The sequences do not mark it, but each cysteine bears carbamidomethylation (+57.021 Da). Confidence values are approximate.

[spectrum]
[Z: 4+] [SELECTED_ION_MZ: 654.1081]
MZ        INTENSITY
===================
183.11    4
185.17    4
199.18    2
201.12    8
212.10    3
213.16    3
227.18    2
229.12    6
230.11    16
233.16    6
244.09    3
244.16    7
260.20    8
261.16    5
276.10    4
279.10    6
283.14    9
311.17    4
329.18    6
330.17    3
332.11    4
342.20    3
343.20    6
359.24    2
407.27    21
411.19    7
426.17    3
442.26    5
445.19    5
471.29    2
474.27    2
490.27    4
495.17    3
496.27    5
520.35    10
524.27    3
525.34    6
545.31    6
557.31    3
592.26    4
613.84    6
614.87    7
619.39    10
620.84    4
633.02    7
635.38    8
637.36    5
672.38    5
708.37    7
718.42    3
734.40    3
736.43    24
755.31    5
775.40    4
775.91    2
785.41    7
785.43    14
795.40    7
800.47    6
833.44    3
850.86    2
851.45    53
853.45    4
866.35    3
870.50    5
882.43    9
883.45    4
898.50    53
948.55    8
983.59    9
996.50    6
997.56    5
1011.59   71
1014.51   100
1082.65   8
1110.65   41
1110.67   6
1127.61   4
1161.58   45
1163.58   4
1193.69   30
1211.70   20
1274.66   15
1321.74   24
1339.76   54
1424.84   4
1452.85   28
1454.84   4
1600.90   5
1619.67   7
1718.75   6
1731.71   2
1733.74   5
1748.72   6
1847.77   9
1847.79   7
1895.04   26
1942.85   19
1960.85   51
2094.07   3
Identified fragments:
mz,ion
260.20,y2 +LK
407.27,y3 +F
520.35,y4 +I
635.38,y5 +D
736.43,y6 +T
851.45,y7 +D
1014.51,y8 +Y
1161.58,y9 +F
1274.66,y10 +L
471.29,b4
785.41,b8
898.50,b9 +L
1011.59,b10 +I
1110.65,b11 +V
1211.70,b12 +T
1339.76,b13 +Q
1452.85,b14 +L
800.47,b15^2 +F
2094.07,b19
718.42,y6-18
833.44,y7-18
996.50,y8-18
1193.69,b12-18
1321.74,b13-18
870.50,a9
983.59,a10
1424.84,a14
183.11,internal VT-18
185.17,internal IV-28
199.18,internal LI-28
201.12,internal VT
212.10,internal TQ-18
213.16,internal IV
227.18,internal LI
229.12,internal DL
230.11,internal TQ
233.16,internal LF-28
244.09,internal DAG
261.16,internal LF
279.10,internal YD
311.17,internal VTQ-18
329.18,internal VTQ
330.17,internal TDI
332.11,internal DTD
342.20,internal DLI
343.20,internal KVD
426.17,internal FYD
442.26,internal IVTQ
445.19,internal DTDI
490.27,internal TQLF
495.17,internal YDTD
Plausible peptides: {"KKVDAGADLIVTQLFYDTDIFLK": "very strong, 99%"}
Elemental formula: C122H193N27O36
Monoisotopic mass: 2612.4102 Da
Precursor error: -2.6 ppm
Matched intensity: 69%
Bond coverage: 15 of 22
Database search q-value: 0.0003
Species: Arabidopsis thaliana
Measured neutral mass: 2612.403 Da
Stretches of unproven order: K1-D4, A5-D8, L22-K23

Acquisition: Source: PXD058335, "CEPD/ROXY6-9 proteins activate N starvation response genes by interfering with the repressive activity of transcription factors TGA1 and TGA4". Sample from Arabidopsis thaliana. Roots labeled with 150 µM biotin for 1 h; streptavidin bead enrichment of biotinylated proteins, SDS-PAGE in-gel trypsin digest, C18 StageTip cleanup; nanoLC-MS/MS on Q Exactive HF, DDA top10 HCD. Experimental condition: strain: Col-0; material: root; treatment: biotin 150 µM, 1 h; extract: streptavidin pull-down of biotinylated proteins. Proteolytic enzyme: trypsin. MS used: Q Exactive HF. Multiply charged fragments may be listed at their singly charged m/z, since the data were charge-deconvoluted.